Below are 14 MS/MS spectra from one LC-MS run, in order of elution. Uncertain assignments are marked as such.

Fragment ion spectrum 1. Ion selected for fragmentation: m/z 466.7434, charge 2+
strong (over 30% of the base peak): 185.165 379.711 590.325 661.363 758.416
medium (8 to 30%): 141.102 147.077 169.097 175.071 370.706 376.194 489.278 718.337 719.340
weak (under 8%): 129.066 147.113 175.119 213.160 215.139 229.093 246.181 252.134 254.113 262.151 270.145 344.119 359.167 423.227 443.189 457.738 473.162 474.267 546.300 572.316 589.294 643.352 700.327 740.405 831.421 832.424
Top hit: LDGGAVSASR
Match confidence: unlikely, 35%
Close rivals: GERGRGGSR isolated at M+1 [unlikely, 10%]; something else [possible, 55%]
Peak identities for the leading candidate: y6 at 590.325; parent-H2O²⁺ at 457.738; y1 at 175.119; y2 at 262.151; y6-H2O at 572.316

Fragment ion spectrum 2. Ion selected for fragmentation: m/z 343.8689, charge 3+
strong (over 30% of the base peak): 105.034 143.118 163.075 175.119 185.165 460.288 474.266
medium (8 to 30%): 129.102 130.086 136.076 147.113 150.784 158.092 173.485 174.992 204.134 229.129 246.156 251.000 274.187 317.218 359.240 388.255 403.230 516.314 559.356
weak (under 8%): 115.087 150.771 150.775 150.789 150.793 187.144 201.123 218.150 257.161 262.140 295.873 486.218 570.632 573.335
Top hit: no confident match

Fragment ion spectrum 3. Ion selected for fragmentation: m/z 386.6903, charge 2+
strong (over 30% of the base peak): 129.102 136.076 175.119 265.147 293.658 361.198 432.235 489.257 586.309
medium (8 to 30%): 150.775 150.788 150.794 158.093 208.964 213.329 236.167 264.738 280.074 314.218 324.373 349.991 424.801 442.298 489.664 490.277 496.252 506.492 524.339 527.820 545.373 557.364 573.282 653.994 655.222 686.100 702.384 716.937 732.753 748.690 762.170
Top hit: EGGPAWR
Match confidence: likely, 65%
Close rivals: ADPGAWR [unlikely, 20%]; something else [unlikely, 15%]
Peak identities for the leading candidate: y5²⁺ at 293.658; y1 at 175.119; y2 at 361.198; y3 at 432.235; y5 at 586.309; y4²⁺ at 265.147; y1-NH3 at 158.093

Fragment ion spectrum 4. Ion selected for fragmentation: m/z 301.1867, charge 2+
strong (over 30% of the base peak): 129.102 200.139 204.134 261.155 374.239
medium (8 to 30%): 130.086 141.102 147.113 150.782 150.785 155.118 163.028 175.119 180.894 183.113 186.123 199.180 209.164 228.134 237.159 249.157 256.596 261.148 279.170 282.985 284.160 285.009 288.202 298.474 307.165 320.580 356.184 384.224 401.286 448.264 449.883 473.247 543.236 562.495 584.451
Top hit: no reliable match

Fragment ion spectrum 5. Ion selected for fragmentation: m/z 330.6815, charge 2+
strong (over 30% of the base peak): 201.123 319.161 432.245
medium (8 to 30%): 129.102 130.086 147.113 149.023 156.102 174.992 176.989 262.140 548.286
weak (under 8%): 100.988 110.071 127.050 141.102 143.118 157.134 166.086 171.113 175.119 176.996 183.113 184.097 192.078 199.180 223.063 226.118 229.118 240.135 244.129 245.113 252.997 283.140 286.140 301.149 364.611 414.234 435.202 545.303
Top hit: no reliable match

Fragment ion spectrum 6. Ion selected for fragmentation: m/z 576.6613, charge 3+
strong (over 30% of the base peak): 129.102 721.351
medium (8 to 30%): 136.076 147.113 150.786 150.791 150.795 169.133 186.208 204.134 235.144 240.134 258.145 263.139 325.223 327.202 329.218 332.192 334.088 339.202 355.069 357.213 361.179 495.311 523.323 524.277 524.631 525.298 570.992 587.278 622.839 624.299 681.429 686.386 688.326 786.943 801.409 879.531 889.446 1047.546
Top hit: unassigned

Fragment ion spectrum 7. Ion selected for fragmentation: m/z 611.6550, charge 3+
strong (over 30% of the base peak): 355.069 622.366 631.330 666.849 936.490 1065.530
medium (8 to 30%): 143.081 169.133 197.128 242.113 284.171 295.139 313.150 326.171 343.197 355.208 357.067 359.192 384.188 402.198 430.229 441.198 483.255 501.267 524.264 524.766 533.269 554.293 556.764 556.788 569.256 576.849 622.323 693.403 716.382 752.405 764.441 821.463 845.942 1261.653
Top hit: not identified

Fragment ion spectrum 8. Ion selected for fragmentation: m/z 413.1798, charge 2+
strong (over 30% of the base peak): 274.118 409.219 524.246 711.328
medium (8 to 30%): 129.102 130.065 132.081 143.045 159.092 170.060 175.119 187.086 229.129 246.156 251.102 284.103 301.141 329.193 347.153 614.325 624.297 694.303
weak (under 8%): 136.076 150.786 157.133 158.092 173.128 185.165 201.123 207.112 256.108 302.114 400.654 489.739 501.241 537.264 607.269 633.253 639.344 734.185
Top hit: unknown

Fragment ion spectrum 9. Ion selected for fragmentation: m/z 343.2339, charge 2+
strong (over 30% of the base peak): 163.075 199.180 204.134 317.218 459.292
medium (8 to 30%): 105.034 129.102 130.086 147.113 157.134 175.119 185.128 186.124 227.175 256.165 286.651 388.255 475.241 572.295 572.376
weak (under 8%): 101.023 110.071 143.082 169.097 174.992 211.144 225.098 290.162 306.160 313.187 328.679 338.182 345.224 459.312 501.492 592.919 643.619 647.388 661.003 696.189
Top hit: ILAALGK
Match confidence: probable, 95%
Order taken from the database: none
Peak identities: y2 at 204.134; y5 at 459.292; a2 at 199.180; y3 at 317.218; y6 at 572.376; internal LAA at 256.165; y4 at 388.255; y1-H2O at 129.102; y1 at 147.113; b2 at 227.175; internal LA at 185.128; y1-NH3 at 130.086; y2-H2O at 186.124; internal LA-CO at 157.134; internal AALG at 313.187; internal AA at 143.082

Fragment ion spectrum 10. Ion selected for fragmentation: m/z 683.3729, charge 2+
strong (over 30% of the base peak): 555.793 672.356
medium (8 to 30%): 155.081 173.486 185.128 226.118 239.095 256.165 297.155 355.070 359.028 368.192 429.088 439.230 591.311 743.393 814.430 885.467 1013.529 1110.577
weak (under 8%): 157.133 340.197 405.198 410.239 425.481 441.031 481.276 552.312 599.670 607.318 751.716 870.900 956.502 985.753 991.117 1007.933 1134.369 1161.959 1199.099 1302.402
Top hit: unassigned

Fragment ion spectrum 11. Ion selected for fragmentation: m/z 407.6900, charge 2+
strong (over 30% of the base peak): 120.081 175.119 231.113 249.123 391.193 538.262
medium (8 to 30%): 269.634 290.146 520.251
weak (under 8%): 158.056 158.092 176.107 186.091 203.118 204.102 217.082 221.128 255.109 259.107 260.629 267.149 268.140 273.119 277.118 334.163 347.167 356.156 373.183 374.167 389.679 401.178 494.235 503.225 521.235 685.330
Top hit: not identified

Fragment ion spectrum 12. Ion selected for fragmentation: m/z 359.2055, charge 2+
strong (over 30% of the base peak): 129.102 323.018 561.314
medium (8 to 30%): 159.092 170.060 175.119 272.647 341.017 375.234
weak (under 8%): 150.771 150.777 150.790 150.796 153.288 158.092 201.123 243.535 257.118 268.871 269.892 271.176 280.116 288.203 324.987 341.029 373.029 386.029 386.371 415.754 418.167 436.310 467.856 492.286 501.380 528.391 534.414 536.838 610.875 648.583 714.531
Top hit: unknown

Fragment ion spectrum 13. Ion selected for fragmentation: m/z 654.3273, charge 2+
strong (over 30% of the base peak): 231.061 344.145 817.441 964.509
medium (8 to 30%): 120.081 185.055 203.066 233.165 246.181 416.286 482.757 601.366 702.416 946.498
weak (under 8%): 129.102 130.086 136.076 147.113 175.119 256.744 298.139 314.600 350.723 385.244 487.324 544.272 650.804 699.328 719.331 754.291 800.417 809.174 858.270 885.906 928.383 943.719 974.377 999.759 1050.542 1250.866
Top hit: not identified

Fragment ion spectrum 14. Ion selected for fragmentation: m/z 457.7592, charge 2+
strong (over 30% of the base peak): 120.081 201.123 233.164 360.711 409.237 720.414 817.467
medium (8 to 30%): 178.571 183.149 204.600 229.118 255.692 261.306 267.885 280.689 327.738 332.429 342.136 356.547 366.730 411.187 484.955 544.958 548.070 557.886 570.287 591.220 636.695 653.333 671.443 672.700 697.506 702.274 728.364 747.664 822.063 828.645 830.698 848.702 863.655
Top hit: no reliable match

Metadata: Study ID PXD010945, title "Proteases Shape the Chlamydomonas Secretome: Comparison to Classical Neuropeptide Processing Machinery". The sample material stems from Chlamydomonas reinhardtii. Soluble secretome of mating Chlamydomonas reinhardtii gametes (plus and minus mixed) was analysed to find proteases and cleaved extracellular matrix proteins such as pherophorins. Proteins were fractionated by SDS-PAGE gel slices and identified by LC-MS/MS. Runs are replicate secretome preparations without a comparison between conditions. Experimental condition: material: soluble secretome of mating gametes; extract: SDS-PAGE gel slice, tryptic digest. Digestion of the proteins employed trypsin. Tandem mass spectra were obtained on Orbitrap Fusion.